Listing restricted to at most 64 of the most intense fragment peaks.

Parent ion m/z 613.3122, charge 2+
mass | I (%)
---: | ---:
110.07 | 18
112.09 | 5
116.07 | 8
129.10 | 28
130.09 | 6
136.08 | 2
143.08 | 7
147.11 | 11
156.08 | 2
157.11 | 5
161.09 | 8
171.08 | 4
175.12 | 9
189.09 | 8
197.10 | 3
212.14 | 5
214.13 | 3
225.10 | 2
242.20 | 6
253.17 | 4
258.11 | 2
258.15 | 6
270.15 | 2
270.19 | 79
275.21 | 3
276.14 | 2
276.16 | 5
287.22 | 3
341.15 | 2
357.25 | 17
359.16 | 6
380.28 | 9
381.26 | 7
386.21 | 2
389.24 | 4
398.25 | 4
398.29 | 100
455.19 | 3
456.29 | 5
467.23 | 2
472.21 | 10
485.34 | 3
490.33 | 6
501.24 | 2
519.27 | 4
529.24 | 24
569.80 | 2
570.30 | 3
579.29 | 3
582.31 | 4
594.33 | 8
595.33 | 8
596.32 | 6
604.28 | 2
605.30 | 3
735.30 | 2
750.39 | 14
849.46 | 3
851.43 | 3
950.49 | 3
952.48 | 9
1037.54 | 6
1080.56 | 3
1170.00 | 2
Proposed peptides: {"STSTVHSHLEK": "high"}
Error: -0.0 ppm
Backbone bonds with an ion: 7 of 10
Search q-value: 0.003
Residues whose order the peaks leave open: S3-T4, H6-H8
Matched peaks: 110.07 (imm H), 129.10 (y1-H2O), 130.09 (y1-NH3), 147.11 (y1), 161.09 (a2), 171.08 (b2-H2O), 189.09 (b2), 258.11 (b3-H2O), 258.15 (y2-H2O), 276.16 (y2), 359.16 (b4-H2O), 389.24 (y3), 467.23 (SHLE internal), 519.27 (y9 2+), 569.80 (y10 2+), 570.30 (y10 2+ isotope), 750.39 (y6), 849.46 (y7), 1037.54 (y9)

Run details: Proteins were cut into peptides with trypsin. Recorded with HCD fragmentation (instrument: Orbitrap Exploris 480).